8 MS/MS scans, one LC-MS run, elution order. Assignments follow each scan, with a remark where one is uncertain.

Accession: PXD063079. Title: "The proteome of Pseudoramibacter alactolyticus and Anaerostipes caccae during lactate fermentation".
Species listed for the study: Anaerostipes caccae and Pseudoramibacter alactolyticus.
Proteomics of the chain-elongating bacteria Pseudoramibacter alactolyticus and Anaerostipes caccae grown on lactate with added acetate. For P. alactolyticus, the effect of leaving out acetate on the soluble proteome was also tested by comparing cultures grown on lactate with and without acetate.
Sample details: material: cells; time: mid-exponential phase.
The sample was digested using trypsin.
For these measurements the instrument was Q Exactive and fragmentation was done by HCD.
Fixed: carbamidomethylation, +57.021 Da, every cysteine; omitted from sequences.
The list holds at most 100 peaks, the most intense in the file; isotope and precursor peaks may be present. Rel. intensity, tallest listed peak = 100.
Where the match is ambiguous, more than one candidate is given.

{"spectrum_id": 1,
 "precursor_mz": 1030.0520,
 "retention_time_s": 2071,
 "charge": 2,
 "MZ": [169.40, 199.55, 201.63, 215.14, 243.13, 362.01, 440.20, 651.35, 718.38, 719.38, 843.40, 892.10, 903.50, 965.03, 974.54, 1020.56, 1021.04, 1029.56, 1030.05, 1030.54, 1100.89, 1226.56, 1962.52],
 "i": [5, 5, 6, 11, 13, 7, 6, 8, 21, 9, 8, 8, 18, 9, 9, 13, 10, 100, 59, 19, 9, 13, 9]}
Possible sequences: unassigned

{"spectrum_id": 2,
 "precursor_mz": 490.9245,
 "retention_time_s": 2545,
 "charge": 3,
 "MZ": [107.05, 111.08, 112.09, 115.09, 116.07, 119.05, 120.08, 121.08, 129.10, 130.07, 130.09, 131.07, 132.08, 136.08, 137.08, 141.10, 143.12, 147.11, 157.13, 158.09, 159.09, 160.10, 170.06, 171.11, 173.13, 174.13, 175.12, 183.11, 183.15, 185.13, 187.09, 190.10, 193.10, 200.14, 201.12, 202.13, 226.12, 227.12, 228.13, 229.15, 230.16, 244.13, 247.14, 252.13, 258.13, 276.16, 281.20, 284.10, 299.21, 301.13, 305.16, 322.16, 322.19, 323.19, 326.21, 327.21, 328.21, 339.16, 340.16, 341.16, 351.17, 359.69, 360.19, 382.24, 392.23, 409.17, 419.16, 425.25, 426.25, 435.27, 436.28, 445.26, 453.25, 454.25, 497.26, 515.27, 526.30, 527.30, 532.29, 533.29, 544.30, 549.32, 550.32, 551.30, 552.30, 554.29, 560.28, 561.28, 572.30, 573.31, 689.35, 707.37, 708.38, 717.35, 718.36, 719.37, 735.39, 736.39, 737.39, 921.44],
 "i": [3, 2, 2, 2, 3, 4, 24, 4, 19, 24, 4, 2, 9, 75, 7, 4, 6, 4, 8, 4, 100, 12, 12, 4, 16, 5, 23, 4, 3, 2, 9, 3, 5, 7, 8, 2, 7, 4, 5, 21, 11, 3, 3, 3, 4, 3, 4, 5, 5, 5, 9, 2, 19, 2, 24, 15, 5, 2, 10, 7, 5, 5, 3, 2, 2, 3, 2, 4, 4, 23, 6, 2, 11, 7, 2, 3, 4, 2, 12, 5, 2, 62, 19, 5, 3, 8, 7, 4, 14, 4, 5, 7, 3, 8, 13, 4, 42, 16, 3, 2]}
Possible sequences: not identified

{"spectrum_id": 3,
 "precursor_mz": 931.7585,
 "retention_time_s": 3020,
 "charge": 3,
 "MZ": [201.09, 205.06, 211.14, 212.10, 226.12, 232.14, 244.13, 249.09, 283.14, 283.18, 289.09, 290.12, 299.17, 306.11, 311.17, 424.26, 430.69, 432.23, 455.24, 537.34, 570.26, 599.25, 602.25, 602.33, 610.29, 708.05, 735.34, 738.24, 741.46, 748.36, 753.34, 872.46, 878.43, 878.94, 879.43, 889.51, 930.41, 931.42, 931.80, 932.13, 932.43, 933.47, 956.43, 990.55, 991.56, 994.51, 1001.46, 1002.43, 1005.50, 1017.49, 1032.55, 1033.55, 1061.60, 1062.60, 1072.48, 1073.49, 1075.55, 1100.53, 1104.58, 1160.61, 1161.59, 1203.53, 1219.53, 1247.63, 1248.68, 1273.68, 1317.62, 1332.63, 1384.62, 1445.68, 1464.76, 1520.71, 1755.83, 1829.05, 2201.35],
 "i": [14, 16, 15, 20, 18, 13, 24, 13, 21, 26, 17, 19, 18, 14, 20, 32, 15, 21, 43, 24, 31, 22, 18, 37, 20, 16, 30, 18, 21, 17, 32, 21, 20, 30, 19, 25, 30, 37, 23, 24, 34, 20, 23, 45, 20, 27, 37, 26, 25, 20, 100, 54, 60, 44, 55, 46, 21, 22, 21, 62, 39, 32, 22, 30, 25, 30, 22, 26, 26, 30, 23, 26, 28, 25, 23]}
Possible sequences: unknown

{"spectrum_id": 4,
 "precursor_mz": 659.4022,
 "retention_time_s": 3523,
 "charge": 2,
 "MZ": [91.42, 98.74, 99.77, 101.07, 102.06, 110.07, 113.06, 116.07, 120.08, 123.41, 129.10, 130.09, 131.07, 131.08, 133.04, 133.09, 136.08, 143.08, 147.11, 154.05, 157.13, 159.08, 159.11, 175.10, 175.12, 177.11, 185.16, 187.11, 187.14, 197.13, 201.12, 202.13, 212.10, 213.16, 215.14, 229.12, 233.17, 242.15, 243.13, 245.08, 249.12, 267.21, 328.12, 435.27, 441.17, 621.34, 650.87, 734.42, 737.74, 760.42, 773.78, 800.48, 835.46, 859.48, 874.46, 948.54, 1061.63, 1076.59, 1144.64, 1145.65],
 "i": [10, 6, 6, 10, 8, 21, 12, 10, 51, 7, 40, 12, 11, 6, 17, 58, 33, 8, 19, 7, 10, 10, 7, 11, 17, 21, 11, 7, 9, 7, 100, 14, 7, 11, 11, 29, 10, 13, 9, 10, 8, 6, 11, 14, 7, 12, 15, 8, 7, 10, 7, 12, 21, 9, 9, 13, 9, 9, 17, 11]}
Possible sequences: unknown

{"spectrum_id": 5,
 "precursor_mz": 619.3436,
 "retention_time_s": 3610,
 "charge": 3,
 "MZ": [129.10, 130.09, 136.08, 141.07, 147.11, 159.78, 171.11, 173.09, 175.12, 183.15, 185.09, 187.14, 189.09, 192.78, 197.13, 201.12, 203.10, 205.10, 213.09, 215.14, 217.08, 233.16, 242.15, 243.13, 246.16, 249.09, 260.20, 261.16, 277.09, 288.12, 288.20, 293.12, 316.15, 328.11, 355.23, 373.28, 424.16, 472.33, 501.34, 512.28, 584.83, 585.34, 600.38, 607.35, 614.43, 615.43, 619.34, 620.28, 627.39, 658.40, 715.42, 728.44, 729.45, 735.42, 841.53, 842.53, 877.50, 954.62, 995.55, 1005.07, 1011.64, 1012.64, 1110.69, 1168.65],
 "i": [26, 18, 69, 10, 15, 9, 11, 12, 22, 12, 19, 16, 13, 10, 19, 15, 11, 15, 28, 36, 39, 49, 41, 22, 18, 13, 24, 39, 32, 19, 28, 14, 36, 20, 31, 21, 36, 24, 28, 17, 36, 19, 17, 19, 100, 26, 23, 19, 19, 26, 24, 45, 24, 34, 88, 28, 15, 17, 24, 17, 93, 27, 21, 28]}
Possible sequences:
1) TDVLTASPDDNILQLLK 0.90
Labelled peaks: 147.11 y1 | 260.20 y2 | 373.28 y3 | 187.14 y3 2+ | 501.34 y4 | 614.43 y5 | 1168.65 y10 | 584.83 y10 2+ | 217.08 b2 | 316.15 b3 | 129.10 y1-H2O | 130.09 y1-NH3 | 512.28 b5-H2O | 189.09 a2 | 619.34 p 3+ | 328.11 PDD internal | 355.23 ILQ internal | 585.34 y10 2+ M+1 | 615.43 y5 M+1

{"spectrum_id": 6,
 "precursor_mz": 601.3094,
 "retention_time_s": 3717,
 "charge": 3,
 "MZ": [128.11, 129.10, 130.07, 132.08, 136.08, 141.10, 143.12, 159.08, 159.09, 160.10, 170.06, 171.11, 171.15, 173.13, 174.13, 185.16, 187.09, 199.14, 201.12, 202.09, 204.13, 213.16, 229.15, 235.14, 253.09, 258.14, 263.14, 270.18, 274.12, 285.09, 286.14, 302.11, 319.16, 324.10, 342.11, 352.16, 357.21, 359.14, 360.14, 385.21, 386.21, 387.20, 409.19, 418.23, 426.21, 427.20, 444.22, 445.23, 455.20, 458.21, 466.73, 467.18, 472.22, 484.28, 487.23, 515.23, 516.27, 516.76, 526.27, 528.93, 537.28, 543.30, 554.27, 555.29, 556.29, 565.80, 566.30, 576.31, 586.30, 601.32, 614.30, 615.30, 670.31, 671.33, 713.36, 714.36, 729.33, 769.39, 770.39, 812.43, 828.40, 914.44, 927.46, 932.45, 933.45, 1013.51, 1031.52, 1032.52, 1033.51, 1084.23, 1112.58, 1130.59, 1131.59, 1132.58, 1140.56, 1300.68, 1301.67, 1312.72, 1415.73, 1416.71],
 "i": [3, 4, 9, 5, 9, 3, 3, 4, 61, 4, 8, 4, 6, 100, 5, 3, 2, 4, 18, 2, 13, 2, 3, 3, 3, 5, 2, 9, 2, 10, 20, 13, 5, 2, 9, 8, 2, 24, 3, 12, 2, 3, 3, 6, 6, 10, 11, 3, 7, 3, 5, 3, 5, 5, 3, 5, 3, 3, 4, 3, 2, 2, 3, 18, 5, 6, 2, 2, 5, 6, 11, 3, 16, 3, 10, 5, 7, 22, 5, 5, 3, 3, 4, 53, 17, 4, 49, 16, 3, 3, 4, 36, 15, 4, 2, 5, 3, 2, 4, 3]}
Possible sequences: unknown

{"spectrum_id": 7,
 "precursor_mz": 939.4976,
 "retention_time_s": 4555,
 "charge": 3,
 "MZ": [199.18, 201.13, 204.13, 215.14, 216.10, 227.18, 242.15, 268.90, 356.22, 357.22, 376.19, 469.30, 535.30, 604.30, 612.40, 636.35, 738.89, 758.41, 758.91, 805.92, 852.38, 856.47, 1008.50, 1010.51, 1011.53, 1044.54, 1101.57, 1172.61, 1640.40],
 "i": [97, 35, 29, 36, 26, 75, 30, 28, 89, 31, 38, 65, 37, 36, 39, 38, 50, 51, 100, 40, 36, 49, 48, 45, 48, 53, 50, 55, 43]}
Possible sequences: not identified

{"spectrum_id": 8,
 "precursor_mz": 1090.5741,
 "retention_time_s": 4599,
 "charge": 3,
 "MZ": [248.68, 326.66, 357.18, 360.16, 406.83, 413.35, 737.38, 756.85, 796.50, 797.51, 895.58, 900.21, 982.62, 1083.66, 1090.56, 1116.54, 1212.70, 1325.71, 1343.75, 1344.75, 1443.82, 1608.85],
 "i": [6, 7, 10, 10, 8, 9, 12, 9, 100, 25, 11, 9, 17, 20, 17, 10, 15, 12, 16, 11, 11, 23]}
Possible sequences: no peptide assigned